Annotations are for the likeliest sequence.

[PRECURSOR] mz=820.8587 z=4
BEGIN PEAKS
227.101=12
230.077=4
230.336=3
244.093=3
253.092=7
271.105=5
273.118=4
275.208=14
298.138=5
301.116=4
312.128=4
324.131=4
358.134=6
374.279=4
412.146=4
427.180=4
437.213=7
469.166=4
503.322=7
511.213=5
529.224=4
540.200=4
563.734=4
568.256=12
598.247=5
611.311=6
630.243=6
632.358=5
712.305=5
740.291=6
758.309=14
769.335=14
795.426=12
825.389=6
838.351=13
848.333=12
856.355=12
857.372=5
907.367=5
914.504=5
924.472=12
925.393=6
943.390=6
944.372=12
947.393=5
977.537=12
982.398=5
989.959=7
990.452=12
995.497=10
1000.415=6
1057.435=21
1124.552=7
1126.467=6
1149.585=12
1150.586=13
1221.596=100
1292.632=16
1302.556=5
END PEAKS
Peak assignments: y2 at 275.208, y3 at 374.279, y4 at 503.322, y5 at 632.358, y6 at 795.426, y7 at 924.472, y8 at 995.497, y9 at 1124.552, y10 at 1221.596, y10^2 at 611.311, y11 at 1292.632, y15^2 at 825.389, y19^2 at 989.959, b4 at 437.213, b5 at 568.256, b7 at 712.305, b8 at 769.335, b9 at 856.355, b10 at 943.390, b11 at 1000.415, b12 at 1057.435, b12^2 at 529.224, b15 at 1302.556, b9-H2O at 838.351, b10-H2O at 925.393, b11-H2O at 982.398, b13-H2O at 1126.467, b13-H2O^2 at 563.734, PE internal at 227.101, GGD internal at 230.077, DQ internal at 244.093, GSQ internal at 273.118, APE internal at 298.138, GDQ internal at 301.116, GEH internal at 324.131, QGGD internal at 358.134, PEAE internal at 427.180, y19^2 13C at 990.452
Putative IDs:
1) IGEHMSGGSSGGSSAGGSQGGDQAPEAEYEEVKK [0.90]
PTMs: none
Calculated mass: 3279.4222 Da
Mass error: -5.0 ppm
Intensity explained: 73%
Cleavages seen: 20 of 33
Observed mass: 3279.406 Da
Order not shown by the fragments: I1-H4, S6-G7, S13-A15, G16-Q19, G20-Q23

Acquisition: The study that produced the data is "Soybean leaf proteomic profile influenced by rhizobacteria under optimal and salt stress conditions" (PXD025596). The sample was prepared from Glycine max. Sample details: material: leaf; setting: growth chamber, vermiculite; time: 28 days after planting. Protein digestion was performed with trypsin. Run on Q Exactive HF.